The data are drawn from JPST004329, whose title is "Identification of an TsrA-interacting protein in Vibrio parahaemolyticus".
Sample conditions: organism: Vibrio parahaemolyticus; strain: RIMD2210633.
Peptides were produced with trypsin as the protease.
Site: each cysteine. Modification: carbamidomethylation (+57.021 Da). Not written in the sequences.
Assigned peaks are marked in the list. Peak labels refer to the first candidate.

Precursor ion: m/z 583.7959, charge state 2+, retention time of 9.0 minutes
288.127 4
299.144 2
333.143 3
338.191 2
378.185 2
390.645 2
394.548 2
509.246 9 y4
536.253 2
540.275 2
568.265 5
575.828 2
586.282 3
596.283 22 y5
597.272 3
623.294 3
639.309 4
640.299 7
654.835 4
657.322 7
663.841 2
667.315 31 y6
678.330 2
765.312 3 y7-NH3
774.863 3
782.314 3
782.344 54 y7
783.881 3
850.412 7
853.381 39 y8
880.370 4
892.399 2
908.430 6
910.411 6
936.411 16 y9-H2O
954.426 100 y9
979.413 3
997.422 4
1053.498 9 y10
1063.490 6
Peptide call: LVTADASGNYR 0.99
Modifications: none | Calculated mass: 1165.5728 Da | Backbone bonds with an ion: 7 of 10 | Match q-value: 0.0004 | Neutral mass: 1165.577 Da | Order taken from the database: G8-R11